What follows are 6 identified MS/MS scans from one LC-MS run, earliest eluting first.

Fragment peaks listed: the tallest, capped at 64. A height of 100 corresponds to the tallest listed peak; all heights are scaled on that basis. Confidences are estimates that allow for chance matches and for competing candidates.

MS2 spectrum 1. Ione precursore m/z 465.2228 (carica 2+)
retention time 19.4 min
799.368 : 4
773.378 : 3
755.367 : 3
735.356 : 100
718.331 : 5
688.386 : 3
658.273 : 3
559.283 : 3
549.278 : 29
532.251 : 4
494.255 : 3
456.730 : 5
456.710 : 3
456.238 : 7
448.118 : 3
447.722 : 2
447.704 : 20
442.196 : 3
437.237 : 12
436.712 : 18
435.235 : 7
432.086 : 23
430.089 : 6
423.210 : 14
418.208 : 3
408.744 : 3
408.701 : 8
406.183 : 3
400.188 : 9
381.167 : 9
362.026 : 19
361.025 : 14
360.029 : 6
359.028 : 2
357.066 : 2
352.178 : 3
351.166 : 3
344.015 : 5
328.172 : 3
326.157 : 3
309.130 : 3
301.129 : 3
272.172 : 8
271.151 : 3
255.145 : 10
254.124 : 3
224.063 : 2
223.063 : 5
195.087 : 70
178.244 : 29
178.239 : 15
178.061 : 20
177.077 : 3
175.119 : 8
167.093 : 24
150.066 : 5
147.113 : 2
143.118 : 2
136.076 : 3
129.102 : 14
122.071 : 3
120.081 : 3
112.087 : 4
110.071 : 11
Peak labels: 175.119 y1 +R | 272.172 y2 +P | 435.235 y3 +Y | 549.278 y4 +N | 735.356 y5 +W | 436.712 y6^2+ +H | 195.087 b2 +GH | 381.167 b3 +W | 658.273 b5 +NY | 255.145 y2-NH3 | 418.208 y3-NH3 | 532.251 y4-NH3 | 718.331 y5-NH3 | 177.077 b2-H2O | 167.093 a2 | 456.710 p-NH3^2+ | 301.129 internal WN | 110.071 Imm-H | 112.087 Imm-R-NH3 | 136.076 Imm-Y
Assignment: GHWNYPR
Certainty: 99%
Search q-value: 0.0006
Precursor neutral mass: 928.431 Da
Residues the ladder does not order: none

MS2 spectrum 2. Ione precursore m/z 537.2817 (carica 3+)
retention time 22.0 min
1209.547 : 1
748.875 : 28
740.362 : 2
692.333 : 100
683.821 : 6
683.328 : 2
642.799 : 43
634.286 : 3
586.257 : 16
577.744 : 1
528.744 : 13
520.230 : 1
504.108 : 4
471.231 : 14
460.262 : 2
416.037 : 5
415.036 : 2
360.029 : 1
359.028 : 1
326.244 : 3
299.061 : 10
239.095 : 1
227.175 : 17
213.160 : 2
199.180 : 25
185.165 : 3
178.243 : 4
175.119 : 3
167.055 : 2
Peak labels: 175.119 y1 +R | 460.262 y3 +RE | 471.231 y7^2+ | 528.744 y8^2+ +D | 586.257 y9^2+ +D | 642.799 y10^2+ +L | 692.333 y11^2+ +V | 748.875 y12^2+ +L | 227.175 b2 +IL | 326.244 b3 +V | 520.230 y8-NH3^2+ | 577.744 y9-NH3^2+ | 634.286 y10-NH3^2+ | 683.328 y11-H2O^2+ | 683.821 y11-NH3^2+ | 740.362 y12-NH3^2+ | 199.180 a2 | 185.165 internal LV-CO | 213.160 internal LV
Assignment: ILVLDDTNHERER
Certainty: 99%
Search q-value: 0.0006
Precursor neutral mass: 1608.823 Da
Residues the ladder does not order: T7-E10, R11-E12

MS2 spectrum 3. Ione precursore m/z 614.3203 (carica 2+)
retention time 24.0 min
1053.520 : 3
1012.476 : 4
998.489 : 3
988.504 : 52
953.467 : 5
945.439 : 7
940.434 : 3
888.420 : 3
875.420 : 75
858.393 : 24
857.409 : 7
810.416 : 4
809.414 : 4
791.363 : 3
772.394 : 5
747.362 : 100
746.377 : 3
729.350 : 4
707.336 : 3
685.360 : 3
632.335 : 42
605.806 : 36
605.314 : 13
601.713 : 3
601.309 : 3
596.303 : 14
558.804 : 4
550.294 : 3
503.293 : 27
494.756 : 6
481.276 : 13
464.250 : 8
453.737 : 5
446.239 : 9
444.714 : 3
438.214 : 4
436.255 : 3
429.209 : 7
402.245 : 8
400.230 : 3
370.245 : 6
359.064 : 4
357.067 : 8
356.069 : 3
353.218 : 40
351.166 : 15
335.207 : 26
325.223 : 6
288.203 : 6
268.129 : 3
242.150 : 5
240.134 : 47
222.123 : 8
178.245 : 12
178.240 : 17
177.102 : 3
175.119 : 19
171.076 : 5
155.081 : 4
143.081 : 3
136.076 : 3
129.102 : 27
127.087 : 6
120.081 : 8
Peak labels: 175.119 y1 +R | 288.203 y2 +L | 402.245 y3 +N | 503.293 y4 +T | 632.335 y5 +E | 747.362 y6 +D | 875.420 y7 +Q | 438.214 y7^2+ | 988.504 y8 +L | 494.756 y8^2+ | 558.804 y9^2+ +K | 240.134 b2 +[-17.0265]-QK | 353.218 b3 +L | 481.276 b4 +Q | 596.303 b5 +D | 940.434 b8 +ETN | 1053.520 b9 +L | 729.350 y6-H2O | 857.409 y7-H2O | 858.393 y7-NH3 | 429.209 y7-H2O^2+ | 550.294 y9-NH3^2+ | 222.123 b2-H2O | 335.207 b3-H2O | 464.250 b4-NH3 | 707.336 b6-H2O | 325.223 a3 | 605.314 p-H2O^2+ | 605.806 p-NH3^2+ | 242.150 internal LQ | 370.245 internal KLQ
Assignment: [-17.0265]-QKLQDETNLR
Certainty: 99%
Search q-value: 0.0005
Precursor neutral mass: 1226.626 Da
Residues the ladder does not order: none

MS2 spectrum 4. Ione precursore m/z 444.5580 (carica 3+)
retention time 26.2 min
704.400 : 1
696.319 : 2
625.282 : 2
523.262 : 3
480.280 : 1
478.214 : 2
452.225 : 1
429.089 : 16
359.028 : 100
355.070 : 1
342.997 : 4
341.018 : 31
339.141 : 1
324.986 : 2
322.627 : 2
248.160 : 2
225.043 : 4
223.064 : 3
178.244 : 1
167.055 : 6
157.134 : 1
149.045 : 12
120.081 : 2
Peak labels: 248.160 y2 +TK | 478.214 y4 +DD | 625.282 y5 +F | 696.319 y6 +A | 339.141 b3 +NSH | 452.225 b4 +I | 523.262 b5 +A | 120.081 Imm-F
Assignment: NSHIAIAFDDTK
Certainty: 90%
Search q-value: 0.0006
Precursor neutral mass: 1330.652 Da
Residues the ladder does not order: N1-H3, T11-K12

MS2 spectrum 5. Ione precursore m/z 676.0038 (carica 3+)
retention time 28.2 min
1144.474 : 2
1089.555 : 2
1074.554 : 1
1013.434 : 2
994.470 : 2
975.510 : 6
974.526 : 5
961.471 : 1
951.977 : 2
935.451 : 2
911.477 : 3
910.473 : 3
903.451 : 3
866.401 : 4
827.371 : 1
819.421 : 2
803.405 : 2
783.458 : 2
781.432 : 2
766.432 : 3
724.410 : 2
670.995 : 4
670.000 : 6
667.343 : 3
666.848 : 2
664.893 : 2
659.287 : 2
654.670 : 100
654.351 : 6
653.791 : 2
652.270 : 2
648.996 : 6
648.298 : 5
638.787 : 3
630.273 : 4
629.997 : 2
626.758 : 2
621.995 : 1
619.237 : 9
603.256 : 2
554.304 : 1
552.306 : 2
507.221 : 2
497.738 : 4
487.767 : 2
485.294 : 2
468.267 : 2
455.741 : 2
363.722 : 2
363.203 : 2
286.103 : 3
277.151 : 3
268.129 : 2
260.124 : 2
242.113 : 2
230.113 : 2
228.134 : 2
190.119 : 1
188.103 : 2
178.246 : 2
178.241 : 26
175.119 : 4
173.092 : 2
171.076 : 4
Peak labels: 175.119 y1 +R | 485.294 y4 +PGR | 363.722 y7^2+ +GLA | 783.458 y8 +G | 935.451 y18^2+ | 866.401 b8 | 1013.434 b9 +M[+15.9949] | 507.221 b9^2+ | 1144.474 b10 +M | 468.267 y4-NH3 | 766.432 y8-NH3 | 903.451 y18-CH4SO^2+ | 654.670 p-CH4SO^3+ | 670.000 p-H2O^3+
Assignment: RSYVSSGEM[+15.9949]MVGGLAPGRR
Certainty: 90%
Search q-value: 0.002
Precursor neutral mass: 2024.990 Da
Residues the ladder does not order: S2-E8, G13-A15, P16-R18

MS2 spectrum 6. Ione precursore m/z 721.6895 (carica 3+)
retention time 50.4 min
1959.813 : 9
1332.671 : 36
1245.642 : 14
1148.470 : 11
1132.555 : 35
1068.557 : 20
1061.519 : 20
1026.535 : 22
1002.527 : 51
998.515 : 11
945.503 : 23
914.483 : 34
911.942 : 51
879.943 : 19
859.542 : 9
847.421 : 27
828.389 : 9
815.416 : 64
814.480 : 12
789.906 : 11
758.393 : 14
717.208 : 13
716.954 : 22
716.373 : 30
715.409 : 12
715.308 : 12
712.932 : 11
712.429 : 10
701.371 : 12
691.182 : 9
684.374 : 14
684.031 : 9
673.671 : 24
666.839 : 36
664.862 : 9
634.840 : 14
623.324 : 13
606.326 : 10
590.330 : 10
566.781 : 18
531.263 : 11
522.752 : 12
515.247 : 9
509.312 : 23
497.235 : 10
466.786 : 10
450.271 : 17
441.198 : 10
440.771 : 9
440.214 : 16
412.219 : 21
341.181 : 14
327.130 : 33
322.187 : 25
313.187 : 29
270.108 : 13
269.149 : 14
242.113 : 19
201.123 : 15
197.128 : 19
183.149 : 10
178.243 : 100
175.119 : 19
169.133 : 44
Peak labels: 175.119 y1 +R | 322.187 y2 +F | 701.371 y5 +HLE | 758.393 y6 +G | 815.416 y7 +G | 914.483 y8 +V | 1061.519 y9 +M[+15.9949] | 531.263 y9^2+ | 1132.555 y10 +A | 566.781 y10^2+ | 1245.642 y11 +L | 623.324 y11^2+ | 1332.671 y12 +S | 666.839 y12^2+ | 716.373 y13^2+ +V | 789.906 y14^2+ +F | 847.421 y15^2+ +D | 911.942 y16^2+ +E | 673.671 y18^3+ +PV | 242.113 b3 +SGP | 341.181 b4 +V | 522.752 y9-NH3^2+ | 1068.557 y10-CH4SO | 634.840 y12-CH4SO^2+ | 684.374 y13-CH4SO^2+ | 879.943 y16-CH4SO^2+ | 313.187 a4 | 441.198 internal PVED
Assignment: SGPVEDFVSLAM[+15.9949]VGGHLEFR
Certainty: 99%
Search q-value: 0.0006
Precursor neutral mass: 2162.047 Da
Residues the ladder does not order: S1-G2, H16-E18

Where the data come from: The sample material stems from Homo sapiens. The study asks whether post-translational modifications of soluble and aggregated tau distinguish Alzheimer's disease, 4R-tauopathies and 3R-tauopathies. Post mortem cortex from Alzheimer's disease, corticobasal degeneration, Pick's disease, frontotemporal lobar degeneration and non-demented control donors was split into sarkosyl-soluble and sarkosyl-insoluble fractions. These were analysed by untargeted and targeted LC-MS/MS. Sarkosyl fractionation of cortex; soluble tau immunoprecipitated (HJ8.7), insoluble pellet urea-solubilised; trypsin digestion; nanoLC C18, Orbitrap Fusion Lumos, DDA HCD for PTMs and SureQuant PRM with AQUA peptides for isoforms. Experimental condition: material: post mortem brain cortex. The protease used was trypsin. Instrument: Orbitrap Fusion Lumos; fragmentation: HCD.